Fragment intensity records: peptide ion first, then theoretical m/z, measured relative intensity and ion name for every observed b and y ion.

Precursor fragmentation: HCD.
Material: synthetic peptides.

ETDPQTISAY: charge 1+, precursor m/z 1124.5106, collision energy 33
182.081	14	y1
231.098	12	b2
253.118	7	y2
340.150	14	y3
346.124	33	b3
443.177	7	b4
453.234	3	y4
554.282	7	y5
571.236	32	b5
672.284	100	b6
779.393	42	y7
785.368	94	b7
872.400	14	b8
943.437	7	b9

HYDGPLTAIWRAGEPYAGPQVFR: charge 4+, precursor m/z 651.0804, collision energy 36
175.119	19	y1
285.619	3	b5++
301.130	46	b2
322.187	14	y2
323.687	42	y5++
352.198	10	y6++
392.685	9	b7++
416.156	18	b3
421.256	26	y3
473.178	30	b4
549.314	33	y4
646.367	48	y5
655.836	3	b11++
683.315	16	b6
703.389	76	y6
719.865	8	b13++
724.376	3	y13++
774.426	73	y7
784.386	100	b14++
817.415	19	y14++
832.913	7	b15++
855.400	13	b8
873.957	16	y15++
909.476	6	y16++
914.444	7	b16++
937.489	11	y8
960.000	9	y17++
968.484	5	b9
978.474	2	b18++
1016.542	6	y18++
1034.542	8	y9

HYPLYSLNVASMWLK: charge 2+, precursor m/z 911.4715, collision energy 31
147.113	6	y1
260.197	4	y2
301.130	100	b2
446.276	4	y3
511.266	4	b4
577.317	1	y4
579.801	1	b10++
664.349	4	y5
674.330	1	b5
735.386	6	y6
761.410	9	y13++
834.454	2	y7
842.942	7	y14++
948.497	5	y8
988.489	1	b8
1061.581	4	y9
1148.613	7	y10
1158.594	1	b10
1311.677	8	y11
1376.667	4	b12
1424.761	4	y12
1521.813	66	y13
1684.877	2	y14

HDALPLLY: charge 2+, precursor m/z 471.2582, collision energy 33
182.081	46	y1
253.093	15	b2
267.637	5	b5++
295.165	14	y2
324.130	26	b3
437.214	100	b4
534.267	22	b5
647.351	70	b6
760.435	7	b7

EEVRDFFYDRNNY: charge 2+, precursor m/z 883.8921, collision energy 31
259.092	13	b2
410.167	3	y3
514.262	10	b4
566.268	57	y4
629.289	28	b5
679.312	16	b10++
681.295	9	y5
705.315	6	y10++
736.334	6	b11++
754.849	100	y11++
776.357	6	b6
793.355	22	b12++
819.371	15	y12++
844.358	16	y6
923.426	10	b7
991.427	14	y7
1086.489	9	b8
1138.495	25	y8
1201.516	28	b9
1253.522	14	y9

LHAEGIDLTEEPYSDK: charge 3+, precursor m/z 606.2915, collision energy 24
147.113	3	y1
251.150	17	b2
262.140	5	y2
305.148	23	y5++
311.171	1	b6++
322.187	5	b3
349.172	14	y3
368.685	12	b7++
425.227	10	b8++
434.190	3	y7++
451.230	5	b4
475.751	23	b9++
484.714	18	y8++
508.251	9	b5
512.235	6	y4
540.272	4	b10++
541.256	4	y9++
604.793	4	b11++
609.288	100	y5
621.336	25	b6
736.362	87	b7
738.330	43	y6
849.446	45	b8
867.373	62	y7
950.494	9	b9
968.421	42	y8
1079.537	7	b10
1081.505	3	y9
1196.532	2	y10
1208.579	4	b11

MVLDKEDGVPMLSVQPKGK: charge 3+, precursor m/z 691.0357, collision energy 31
147.113	12	y1
204.134	15	y2
231.116	33	b2
332.229	6	y3
344.200	5	b3
372.224	5	y7++
428.766	4	y8++
429.282	88	y4
444.710	2	b8++
459.227	6	b4
494.286	5	y9++
542.813	100	y10++
557.341	12	y5
587.322	6	b5
608.291	2	b11++
716.365	6	b6
742.893	2	y14++
743.441	86	y7
806.940	3	y15++
831.392	9	b7
856.525	77	y8
864.453	5	y16++
888.413	26	b8
920.995	8	y17++
987.482	65	b9
1084.618	55	y10
1215.575	10	b11
1240.708	2	y12

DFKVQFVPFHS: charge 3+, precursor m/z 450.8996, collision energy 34
106.050	9	y1
243.109	100	y2
244.119	23	y4++
263.103	7	b2
309.666	5	b5++
390.177	22	y3
391.198	7	b3
481.261	3	b8++
487.230	90	y4
490.266	17	b4
544.798	3	y9++
586.298	7	y5
618.325	34	b5
733.367	2	y6
765.393	26	b6

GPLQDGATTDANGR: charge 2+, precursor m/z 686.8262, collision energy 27
155.081	38	b2
175.119	3	y1
232.140	6	y2
268.166	28	b3
346.183	8	y3
396.224	30	b4
417.220	18	y4
511.251	25	b5
532.247	12	y5
553.247	15	y11++
568.273	3	b6
609.789	6	y12++
633.295	24	y6
639.310	8	b7
658.315	18	y13++
734.343	54	y7
740.357	4	b8
805.380	17	y8
841.405	2	b9
862.401	74	y9
956.432	4	b10
977.428	100	y10
1105.487	44	y11
1141.512	1	b12
1218.571	20	y12

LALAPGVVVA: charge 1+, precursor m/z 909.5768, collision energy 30
185.128	12	b2
189.123	2	y2
288.192	3	y3
298.213	34	b3
369.250	14	b4
466.302	7	b5
523.324	13	b6
541.334	100	y6
612.372	11	y7
622.392	21	b7
721.461	16	b8
820.529	3	b9

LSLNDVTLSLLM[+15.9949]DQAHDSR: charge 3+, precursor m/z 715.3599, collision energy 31
175.119	12	y1
201.123	84	b2
257.622	2	y4++
262.151	100	y2
293.141	2	y5++
314.207	12	b3
357.170	3	y6++
377.178	29	y3
414.683	2	y7++
428.250	5	b4
488.201	13	y8++
514.237	43	y4
543.277	16	b5
544.743	22	y9++
585.274	31	y5
601.285	19	y10++
642.346	2	b6
644.801	49	y11++
701.343	27	y12++
713.333	38	y6
751.867	61	y13++
801.401	23	y14++
828.359	51	y7
858.915	14	y15++
915.936	20	y16++
972.478	12	y17++
975.395	42	y8
1015.994	11	y18++
1088.479	37	y9
1201.563	16	y10
1288.595	39	y11
1401.679	9	y12
1502.727	12	y13

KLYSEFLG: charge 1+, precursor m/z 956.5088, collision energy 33
189.123	9	y2
242.186	20	b2
336.192	13	y3
405.250	71	b3
465.234	8	y4
492.282	27	b4
621.324	85	b5
715.330	7	y6
768.393	100	b6
881.477	93	b7